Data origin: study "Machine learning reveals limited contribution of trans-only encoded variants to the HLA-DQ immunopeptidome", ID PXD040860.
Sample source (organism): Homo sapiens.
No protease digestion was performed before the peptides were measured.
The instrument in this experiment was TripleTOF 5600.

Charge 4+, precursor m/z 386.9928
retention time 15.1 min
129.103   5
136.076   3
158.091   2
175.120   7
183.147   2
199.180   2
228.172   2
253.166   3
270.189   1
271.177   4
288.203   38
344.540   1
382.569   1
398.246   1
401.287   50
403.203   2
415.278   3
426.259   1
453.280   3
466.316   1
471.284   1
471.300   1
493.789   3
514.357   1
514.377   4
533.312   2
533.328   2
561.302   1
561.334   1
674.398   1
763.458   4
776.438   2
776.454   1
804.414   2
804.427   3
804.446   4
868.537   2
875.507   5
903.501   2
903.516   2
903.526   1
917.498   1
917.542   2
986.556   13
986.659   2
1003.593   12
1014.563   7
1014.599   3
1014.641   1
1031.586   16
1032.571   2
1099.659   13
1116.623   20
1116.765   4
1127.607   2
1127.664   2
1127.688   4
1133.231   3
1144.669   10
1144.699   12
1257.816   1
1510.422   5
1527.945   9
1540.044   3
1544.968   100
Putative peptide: KVKDLRQYLILR (99%)
Mods: none; Formula: C71H125N21O17; Intensity explained: 60%; Bond coverage: 7 of 11; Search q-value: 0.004; From protein: E3 ubiquitin-protein ligase RNF34 (RNF34, Q969K3); Position in protein: 119-130; Species: Homo sapiens; Observed mass: 1543.942 Da; Residues the ladder does not order: K1-V2, K3-D4, L5-Q7
Annotation:
1544.968 → precursor
401.287 → y3
288.203 → y2
1031.586 → b8
1144.669 → b9
1014.563 → b8-NH3
175.120 → y1
271.177 → y2-NH3
514.377 → y4
136.076 → imm Y
453.280 → b4-H2O
1127.664 → b9-NH3
868.537 → b7
228.172 → b2
158.091 → y1-NH3
471.300 → b4
426.259 → b7-NH3^2+
344.540 → b8^3+